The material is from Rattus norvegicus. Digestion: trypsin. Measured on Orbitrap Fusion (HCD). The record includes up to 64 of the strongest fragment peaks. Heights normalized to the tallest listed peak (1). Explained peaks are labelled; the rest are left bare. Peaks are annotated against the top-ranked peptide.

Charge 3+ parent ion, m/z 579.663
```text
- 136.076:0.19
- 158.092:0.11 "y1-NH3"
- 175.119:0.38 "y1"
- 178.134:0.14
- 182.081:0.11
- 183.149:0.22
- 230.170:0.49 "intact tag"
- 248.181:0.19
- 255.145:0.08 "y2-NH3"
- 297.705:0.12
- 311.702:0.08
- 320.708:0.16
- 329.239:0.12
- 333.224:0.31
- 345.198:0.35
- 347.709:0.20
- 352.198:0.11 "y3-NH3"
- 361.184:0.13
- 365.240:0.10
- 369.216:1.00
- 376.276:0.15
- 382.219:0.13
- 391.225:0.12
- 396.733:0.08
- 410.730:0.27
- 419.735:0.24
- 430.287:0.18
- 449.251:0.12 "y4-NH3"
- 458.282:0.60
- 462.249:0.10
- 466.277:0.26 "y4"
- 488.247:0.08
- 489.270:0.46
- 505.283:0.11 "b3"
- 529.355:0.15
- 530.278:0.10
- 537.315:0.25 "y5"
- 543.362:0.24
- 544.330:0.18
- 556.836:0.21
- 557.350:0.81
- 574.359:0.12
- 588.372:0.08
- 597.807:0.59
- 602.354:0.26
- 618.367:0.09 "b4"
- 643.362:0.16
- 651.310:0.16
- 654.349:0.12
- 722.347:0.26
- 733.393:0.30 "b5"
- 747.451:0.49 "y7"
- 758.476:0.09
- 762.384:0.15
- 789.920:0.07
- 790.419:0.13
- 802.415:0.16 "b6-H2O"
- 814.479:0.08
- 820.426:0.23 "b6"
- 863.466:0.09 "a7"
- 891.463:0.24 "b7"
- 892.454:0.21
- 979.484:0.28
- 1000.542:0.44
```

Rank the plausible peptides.
(tmt)-TSSLDSAVPIAPPPR [very high, 99%]

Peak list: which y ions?
y1, y4, y5 and y7.

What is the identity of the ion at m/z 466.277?
m/z 466.277 represents y4, namely the last 4 residues (PPPR), charge 1+.